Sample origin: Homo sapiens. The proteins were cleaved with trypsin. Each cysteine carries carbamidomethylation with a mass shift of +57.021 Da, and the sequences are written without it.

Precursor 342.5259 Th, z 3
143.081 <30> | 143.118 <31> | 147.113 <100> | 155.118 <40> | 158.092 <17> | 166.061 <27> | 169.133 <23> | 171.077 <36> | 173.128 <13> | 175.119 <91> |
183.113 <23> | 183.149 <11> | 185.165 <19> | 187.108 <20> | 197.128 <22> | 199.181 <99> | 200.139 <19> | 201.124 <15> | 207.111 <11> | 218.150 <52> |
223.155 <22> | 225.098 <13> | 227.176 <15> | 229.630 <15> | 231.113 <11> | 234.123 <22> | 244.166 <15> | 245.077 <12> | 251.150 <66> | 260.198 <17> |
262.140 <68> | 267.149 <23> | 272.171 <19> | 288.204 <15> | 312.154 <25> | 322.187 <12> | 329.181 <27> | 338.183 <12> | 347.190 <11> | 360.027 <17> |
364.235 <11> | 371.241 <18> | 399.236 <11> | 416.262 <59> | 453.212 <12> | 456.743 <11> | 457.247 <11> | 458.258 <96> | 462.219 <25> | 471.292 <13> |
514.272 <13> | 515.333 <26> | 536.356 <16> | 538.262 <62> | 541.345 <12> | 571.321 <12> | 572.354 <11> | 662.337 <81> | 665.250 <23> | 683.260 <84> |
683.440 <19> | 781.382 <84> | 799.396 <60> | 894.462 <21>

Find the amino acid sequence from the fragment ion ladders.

Precursor neutral mass is 1024.556 Da (m/z 342.5259, charge state 3+).

y series, reading in from the C-terminus, initial value water plus a proton (19.018):
y1 147.113: +128.095 = K
y2 218.150: +71.037 = A
y3 347.190: +129.040 = maybe E
y4 462.219: +115.029 = D
y6 662.337: +200.118 = maybe L/I + S, or T + V; order not shown
y7 799.396: +137.059 = H
Difference between MH+ and the last y ion: 226.17 = maybe L/I + L/I

Here is the b series, read from the N-terminus and starting from a proton (1.007):
b2 227.176: +226.169 = maybe L/I + L/I
b3 364.235: +137.059 = H

Together the steps give <gap 226.169>H<gap 200.118>D<gap 129.040>AK, with each open stretch written as its mass.

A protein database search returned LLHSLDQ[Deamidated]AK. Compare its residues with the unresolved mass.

226.169: LL, 226.168 by calculation
200.118: SL, 200.116 by calculation
129.040: Q[Deamidated], 129.043 by calculation
Its calculated mass is 1024.555 Da, and the precursor gives 1024.556.

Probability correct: 0.99
Fragment annotation: 147.113 y1 | 199.181 a2 | 200.139 y2-H2O | 201.124 y2-NH3 | 218.150 y2 | 227.176 b2 | 329.181 y3-H2O | 338.183 LHS internal | 347.190 y3 | 364.235 b3 | 453.212 HSLD internal | 456.743 y8++ | 457.247 y8++ iso1 | 462.219 y4 | 662.337 y6 | 781.382 y7-H2O | 799.396 y7 | 894.462 y8-H2O